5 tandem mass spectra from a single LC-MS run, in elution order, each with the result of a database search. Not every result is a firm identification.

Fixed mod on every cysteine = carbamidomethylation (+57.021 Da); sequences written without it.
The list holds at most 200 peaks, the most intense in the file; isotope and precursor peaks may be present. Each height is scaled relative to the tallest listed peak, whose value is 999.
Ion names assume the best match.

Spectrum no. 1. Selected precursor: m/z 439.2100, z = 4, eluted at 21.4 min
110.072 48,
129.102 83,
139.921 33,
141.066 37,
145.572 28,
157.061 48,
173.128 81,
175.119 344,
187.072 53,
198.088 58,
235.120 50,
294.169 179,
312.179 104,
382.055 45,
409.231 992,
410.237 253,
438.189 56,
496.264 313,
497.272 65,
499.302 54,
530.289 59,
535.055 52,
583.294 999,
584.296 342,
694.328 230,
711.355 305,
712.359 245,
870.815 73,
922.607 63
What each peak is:
y1	175.119
y2	312.179
y3	409.231
y4	496.264
y5	583.294
y6	711.355
b2	294.169
y6-NH3	694.328
int(PH)	235.120
imm. H	110.072
y3 isotope	410.237
y4 isotope	497.272
y5 isotope	584.296
y6 isotope	712.359
Peptide: RHTMGVCSIQSSPHR isolated at M+1 (moderate) or RHTMGVCSIQ[Deamidated]SSPHR (very weak)
A deamidated peptide is hard to tell from a heavier isotope of the unmodified one.

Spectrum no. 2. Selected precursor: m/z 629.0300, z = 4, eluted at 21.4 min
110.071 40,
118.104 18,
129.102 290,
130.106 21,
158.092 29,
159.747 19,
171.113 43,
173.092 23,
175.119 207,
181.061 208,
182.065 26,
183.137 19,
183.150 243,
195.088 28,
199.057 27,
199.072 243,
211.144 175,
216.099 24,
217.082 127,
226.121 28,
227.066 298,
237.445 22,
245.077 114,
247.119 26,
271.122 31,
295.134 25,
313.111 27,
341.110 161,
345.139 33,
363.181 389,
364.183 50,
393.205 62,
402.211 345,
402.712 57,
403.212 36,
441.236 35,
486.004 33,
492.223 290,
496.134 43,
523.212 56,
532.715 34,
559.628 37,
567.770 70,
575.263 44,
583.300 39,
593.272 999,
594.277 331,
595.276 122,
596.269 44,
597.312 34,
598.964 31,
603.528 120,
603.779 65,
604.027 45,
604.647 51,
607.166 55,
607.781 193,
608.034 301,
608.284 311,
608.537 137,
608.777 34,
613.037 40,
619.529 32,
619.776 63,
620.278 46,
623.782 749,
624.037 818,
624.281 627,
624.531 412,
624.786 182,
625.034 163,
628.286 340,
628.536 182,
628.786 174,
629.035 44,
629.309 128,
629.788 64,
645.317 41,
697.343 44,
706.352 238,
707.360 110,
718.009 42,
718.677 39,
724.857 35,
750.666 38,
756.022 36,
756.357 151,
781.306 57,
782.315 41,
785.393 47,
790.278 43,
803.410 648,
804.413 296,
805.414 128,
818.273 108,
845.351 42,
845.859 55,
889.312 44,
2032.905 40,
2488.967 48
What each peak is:
y1	175.119
y3	363.181
y4	492.223
y5	593.272
y6	706.352
y7	803.410
y7^2	402.211
b2	245.077
y1-NH3	158.092
y5-H2O	575.263
y7-H2O	785.393
y7-H2O^2	393.205
b2-H2O	227.066
b3-H2O	341.110
a2	217.082
precursor^4	629.035
int(PL-CO)	183.150
int(GH)	195.088
int(PL)	211.144
int(PLTE)	441.236
imm. H	110.071
y3 isotope	364.183
y7^2 isotope	402.712
y7^2 2nd isotope	403.212
y5 isotope	594.277
y5 2nd isotope	595.276
y6 isotope	707.360
y7 isotope	804.413
y7 2nd isotope	805.414
Peptide: EDNDGEGHARPQ[Deamidated]SGMKPLTEGMR (weak) or EDNDGEGHARPQSGMKPLTEGMR isolated at M+1 (very weak) or EDN[Deamidated]DGEGHARPQSGMKPLTEGMR (very weak)

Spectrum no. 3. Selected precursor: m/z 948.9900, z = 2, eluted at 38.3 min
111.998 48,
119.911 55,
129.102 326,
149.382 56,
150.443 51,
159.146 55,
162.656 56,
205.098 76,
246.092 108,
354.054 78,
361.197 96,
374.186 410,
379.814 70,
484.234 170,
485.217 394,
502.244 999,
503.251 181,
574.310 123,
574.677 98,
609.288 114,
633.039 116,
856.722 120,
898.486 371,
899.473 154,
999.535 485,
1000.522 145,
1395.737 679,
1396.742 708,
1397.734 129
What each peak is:
y2	361.197
y5	574.310
y8	898.486
y9	999.535
y13	1395.737
b2	246.092
b3	374.186
b4	502.244
b4-H2O	484.234
b4-NH3	485.217
b4 isotope	503.251
y13 isotope	1396.742
y13 2nd isotope	1397.734
Peptide: NMKQPLADTPVQGGVWR (strong)
PTMs: none; Elemental formula: C83H133N25O24S; Calculated mass: 1895.9676 Da

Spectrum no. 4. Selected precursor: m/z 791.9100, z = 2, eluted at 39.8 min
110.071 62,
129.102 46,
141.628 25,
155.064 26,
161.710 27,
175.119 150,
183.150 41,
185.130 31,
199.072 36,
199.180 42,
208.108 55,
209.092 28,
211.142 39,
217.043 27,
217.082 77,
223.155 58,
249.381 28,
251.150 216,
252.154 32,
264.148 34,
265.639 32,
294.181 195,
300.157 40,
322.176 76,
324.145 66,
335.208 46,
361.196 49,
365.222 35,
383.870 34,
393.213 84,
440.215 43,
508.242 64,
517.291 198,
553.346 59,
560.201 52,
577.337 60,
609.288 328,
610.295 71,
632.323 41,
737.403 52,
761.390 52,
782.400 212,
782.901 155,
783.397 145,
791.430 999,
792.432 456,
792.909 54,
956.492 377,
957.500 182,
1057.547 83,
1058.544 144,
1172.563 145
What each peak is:
y1	175.119
y4	508.242
y5	609.288
y6	737.403
b7-H2O	956.492
b8-H2O	1057.547
b8-NH3	1058.544
b9-H2O	1172.563
imm. H	110.071
y5 isotope	610.295
b7-H2O isotope	957.500
Peptide: FHLEYRKTDAFR (strong)
PTMs: none; Elemental formula: C73H107N21O19; Calculated mass: 1581.8052 Da

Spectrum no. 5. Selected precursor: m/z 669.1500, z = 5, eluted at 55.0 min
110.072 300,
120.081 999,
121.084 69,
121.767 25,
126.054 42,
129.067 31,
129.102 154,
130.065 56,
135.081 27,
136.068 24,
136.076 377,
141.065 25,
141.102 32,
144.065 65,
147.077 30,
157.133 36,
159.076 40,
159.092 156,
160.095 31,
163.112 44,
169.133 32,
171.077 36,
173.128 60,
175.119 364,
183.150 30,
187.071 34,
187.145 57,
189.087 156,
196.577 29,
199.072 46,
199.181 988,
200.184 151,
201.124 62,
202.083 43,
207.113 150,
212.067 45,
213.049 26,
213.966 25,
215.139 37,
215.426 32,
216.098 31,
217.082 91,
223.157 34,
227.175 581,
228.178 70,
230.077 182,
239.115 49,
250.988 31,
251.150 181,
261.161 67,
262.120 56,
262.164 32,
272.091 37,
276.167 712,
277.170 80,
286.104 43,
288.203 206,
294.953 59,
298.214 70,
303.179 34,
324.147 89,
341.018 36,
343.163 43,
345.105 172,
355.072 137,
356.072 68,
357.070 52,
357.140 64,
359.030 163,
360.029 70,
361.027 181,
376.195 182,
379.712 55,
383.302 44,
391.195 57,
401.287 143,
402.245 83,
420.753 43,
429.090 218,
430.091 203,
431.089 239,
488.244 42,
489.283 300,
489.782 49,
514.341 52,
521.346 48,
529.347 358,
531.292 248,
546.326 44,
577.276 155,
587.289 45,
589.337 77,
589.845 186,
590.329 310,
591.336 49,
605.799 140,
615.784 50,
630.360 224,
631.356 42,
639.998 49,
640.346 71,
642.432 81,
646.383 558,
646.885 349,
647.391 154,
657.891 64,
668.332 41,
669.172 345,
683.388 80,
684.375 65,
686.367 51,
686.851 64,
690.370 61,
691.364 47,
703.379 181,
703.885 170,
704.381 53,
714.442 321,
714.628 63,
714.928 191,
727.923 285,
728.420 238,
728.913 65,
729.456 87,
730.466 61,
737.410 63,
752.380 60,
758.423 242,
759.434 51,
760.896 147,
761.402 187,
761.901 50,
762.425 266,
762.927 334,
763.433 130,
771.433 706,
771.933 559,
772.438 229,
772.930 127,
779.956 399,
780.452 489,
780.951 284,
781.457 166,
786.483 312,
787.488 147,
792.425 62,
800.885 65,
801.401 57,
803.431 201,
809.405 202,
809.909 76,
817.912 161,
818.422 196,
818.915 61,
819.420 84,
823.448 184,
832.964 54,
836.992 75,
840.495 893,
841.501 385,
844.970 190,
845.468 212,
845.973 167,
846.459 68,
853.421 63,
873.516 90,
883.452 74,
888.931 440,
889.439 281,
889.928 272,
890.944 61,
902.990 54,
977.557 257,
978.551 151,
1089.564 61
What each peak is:
y1	175.119
y2	303.179
y3	402.245
y4	531.292
y5	630.360
y7	840.495
y7^2	420.753
y8	977.557
y8^2	489.283
y10^2	589.337
y12^2	703.379
y13^2	760.896
y14^2	818.422
b13^2	780.452
y13-NH3^2	752.380
y14-H2O^2	809.405
b7-H2O	762.425
b10-H2O^2	589.845
b10-NH3^2	590.329
b11-H2O^2	646.383
b12-H2O^2	727.923
b13-H2O^2	771.433
b14-H2O^2	844.970
b15-NH3^2	902.990
int(SI-CO)	173.128
int(SI)	201.124
int(NS)	202.083
int(IH-CO)	223.157
int(DN)	230.077
int(IH)	251.150
int(LF)	261.161
int(N[Deamidated]DN)	345.105
imm. H	110.072
imm. F	120.081
imm. Y	136.076
imm. F isotope	121.084
y8^2 isotope	489.782
b11-H2O^2 isotope	646.885
b11-H2O^2 2nd isotope	647.391
y12^2 isotope	703.885
y12^2 2nd isotope	704.381
b12-H2O^2 isotope	728.420
y13^2 isotope	761.402
y13^2 2nd isotope	761.901
b7-H2O isotope	763.433
b13-H2O^2 isotope	771.933
b13-H2O^2 2nd isotope	772.438
b13^2 isotope	780.951
b13^2 2nd isotope	781.457
y14-H2O^2 isotope	809.909
y7 isotope	841.501
b14-H2O^2 isotope	845.468
b14-H2O^2 2nd isotope	845.973
Peptide: EPQVRLGRLFLYSFN[Deamidated]DNNSIHPLVEVQR (weak) or EPQVRLGRLFLYSFNDNNSIHPLVEVQR isolated at M+1 (very weak) or EPQ[Deamidated]VRLGRLFLYSFNDNNSIHPLVEVQR (very weak)

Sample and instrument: Material from Homo sapiens was analysed. Enzyme: trypsin. Fragmentation: HCD.